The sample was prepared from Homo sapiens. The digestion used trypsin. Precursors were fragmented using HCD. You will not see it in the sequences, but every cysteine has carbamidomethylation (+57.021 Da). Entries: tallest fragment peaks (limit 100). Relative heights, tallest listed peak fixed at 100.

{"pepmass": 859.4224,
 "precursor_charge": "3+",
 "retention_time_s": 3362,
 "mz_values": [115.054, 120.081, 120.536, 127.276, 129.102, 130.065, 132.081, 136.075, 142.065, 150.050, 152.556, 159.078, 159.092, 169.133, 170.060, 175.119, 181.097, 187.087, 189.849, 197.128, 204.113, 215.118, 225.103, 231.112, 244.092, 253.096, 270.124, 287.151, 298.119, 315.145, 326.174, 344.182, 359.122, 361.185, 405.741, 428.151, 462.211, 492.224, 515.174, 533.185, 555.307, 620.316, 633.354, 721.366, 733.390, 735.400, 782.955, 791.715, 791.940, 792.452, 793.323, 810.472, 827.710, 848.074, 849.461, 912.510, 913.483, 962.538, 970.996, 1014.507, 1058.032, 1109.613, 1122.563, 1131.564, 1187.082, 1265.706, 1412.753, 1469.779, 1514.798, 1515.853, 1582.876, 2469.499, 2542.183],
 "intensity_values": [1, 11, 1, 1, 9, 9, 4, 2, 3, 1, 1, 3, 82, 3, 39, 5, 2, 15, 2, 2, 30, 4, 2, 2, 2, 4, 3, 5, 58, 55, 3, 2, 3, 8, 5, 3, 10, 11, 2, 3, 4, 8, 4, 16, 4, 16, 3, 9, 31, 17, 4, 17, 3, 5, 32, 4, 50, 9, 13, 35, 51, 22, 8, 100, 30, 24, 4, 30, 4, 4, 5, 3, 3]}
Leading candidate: WQFSSDGADIGFGVFLKTKMGER
Probability correct: 99%
PTMs: none
Elemental formula: C117H174N30O34S
Theoretical neutral mass: 2575.2529 Da
Intensity explained: 76%
Bond coverage: 17 of 22
Protein match: SEC14-like protein 3 (SEC14L3, Q9UDX4)
Position in protein: 305-327
Observed mass: 2575.245 Da
Peaks accounted for:
1131.564 y21 2+
159.092 immonium W
298.119 b2-NH3
315.145 b2
1058.032 y20 2+
913.483 y17 2+
1014.507 y19 2+
849.461 y7
791.940 y14 2+
1187.082 y22-NH3 2+
1469.779 y13
1265.706 y11
1109.613 y9
721.366 y6
735.400 y13 2+
970.996 y18 2+
492.224 y4
120.081 immonium F
462.211 b3
962.538 y8
1122.563 y21-H2O 2+
361.185 y3
620.316 y5
287.151 a2
175.119 y1
1582.876 y14
555.307 y9 2+
633.354 y11 2+
1412.753 y12
359.122 internal DGAD
244.092 internal DGA
181.097 y3 2+